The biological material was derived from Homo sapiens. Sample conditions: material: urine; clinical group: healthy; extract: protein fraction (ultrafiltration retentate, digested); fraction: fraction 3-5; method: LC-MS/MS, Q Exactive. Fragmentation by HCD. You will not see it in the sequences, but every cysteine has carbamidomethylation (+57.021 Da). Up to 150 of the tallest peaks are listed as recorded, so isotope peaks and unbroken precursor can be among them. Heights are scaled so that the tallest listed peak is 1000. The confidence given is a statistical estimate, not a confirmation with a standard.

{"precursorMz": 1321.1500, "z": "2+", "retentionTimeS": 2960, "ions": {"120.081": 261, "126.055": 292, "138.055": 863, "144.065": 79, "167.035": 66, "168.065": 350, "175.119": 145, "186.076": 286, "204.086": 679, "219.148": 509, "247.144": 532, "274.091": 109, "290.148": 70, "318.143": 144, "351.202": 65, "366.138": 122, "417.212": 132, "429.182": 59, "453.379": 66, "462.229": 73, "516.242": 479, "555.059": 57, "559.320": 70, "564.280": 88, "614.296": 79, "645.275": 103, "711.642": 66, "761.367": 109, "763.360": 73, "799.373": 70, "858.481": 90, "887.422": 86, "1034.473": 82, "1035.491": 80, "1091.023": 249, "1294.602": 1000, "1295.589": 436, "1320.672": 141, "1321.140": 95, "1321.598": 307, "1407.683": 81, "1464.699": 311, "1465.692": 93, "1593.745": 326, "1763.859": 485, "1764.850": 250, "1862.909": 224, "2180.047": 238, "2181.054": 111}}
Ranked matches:
#1 FVSQPGYVGLEGLPYFLEEPEDR (99%)
Mods: none | Theoretical neutral mass: 2640.2748 Da | Precursor mass error: +4.0 ppm | Protein: Tyrosine-protein kinase receptor UFO (AXL, P30530) | Residues: 126-148 | Protein's organism: Homo sapiens | Neutral mass: 2640.285 Da
Fragment matches:
1294.602,y10
247.144,b2
219.148,a2
1763.859,y15
516.242,y4
1593.745,y13
1464.699,y12
120.081,imm. F
1764.850,y15 isotope
2180.047,y19
1862.909,y16
175.119,y1
318.143,PGY internal
417.212,PGYV internal
2181.054,y19 isotope
761.367,b7-H2O
645.275,y5
1321.140,precursor^2
1465.692,y12 isotope
887.422,y7
1034.473,y8
1407.683,y11
462.229,b4
290.148,y2